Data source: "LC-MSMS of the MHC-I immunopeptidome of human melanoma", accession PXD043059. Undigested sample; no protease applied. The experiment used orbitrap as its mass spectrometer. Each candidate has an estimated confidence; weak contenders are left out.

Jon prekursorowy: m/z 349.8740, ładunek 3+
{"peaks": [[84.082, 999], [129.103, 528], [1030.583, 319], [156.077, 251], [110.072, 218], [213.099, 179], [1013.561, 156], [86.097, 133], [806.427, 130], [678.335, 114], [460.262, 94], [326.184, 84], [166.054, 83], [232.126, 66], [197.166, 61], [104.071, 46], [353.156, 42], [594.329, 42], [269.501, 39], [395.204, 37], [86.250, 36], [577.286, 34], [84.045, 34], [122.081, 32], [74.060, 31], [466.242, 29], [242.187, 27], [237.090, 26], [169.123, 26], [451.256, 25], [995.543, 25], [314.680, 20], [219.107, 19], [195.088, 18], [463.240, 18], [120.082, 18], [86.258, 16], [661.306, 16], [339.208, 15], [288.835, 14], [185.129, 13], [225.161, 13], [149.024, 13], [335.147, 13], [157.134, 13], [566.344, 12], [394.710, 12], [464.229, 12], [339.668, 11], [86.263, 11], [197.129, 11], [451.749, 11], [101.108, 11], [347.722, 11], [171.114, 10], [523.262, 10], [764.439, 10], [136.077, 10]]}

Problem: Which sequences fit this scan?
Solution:
1. KLKTNHIGH (0.99)

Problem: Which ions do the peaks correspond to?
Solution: 84.082 [immonium K-NH3]; 156.077 [y1]; 110.072 [immonium H]; 213.099 [y2]; 86.097 [immonium L/I]; 806.427 [y7]; 678.335 [y6]; 460.262 [y8^2+]; 326.184 [y3]; 232.126 [y4^2+]; 353.156 [int TNH]; 395.204 [y7-NH3^2+]; 577.286 [y5]; 74.060 [immonium T]; 466.242 [int TNHI]; 242.187 [b2]; 451.256 [y8-H2O^2+]; 195.088 [y2-H2O]; 463.240 [y4]; 661.306 [y6-NH3]; 225.161 [b2-NH3]; 335.147 [int TNH-H2O]; 394.710 [y7-H2O^2+]; 339.668 [y6^2+]; 451.749 [y8-NH3^2+]; 101.108 [a1]

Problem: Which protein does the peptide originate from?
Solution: Small ribosomal subunit protein RACK1 (RACK1, P63244), residues 183 to 191.